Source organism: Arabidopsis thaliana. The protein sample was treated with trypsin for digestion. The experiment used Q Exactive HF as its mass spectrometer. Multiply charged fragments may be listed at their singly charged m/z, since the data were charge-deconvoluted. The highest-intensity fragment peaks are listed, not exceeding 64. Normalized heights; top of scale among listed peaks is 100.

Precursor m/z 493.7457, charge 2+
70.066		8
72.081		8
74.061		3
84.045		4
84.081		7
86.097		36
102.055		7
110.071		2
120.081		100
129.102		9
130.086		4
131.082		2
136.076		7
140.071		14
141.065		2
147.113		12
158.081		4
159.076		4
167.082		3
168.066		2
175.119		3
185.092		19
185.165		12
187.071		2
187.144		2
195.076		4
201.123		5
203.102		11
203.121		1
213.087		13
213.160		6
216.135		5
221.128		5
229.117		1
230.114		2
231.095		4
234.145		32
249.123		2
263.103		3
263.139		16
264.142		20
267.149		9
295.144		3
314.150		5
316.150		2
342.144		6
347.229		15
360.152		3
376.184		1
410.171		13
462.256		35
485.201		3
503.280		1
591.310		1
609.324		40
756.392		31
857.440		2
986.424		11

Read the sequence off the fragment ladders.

Precursor (2+) at m/z 493.7457: neutral mass 985.477 Da.

y-ion series, C-terminus onward, starting at 19.018 (water plus a proton):
y1 147.113: +128.095 = K
y2 234.145: +87.032 = S
y3 347.229: +113.084 = L/I
y4 462.256: +115.027 = D
y5 609.324: +147.068 = F
y6 756.392: +147.068 = F
y7 857.440: +101.048 = T
Delta (MH+ - last y): 129.04 = E

For the matched peptide, ETFFDISK, the calculated mass is 985.476 Da. Note that the steps do not separate L from I.

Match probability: 99%
Peak assignments: Imm-T 74.061, Imm-E-H2O 84.045, Imm-K-NH3 84.081, Imm-L/I 86.097, a(1) 102.055, Imm-F 120.081, y(1)-H2O 129.102, y(1)-NH3 130.086, y(1) 147.113, int(IS) 201.123, a(2) 203.102, b(2)-H2O 213.087, y(2)-H2O 216.135, int(TF-CO) 221.128, int(DI) 229.117, b(2) 231.095, y(2) 234.145, int(TF) 249.123, int(FD) 263.103, int(FF-CO) 267.149, int(FF) 295.144, int(DIS) 316.150, y(3) 347.229, b(3)-H2O 360.152, int(FDI) 376.184, int(FFD) 410.171, y(4) 462.256, y(5)-H2O 591.310, y(5) 609.324, y(6) 756.392, y(7) 857.440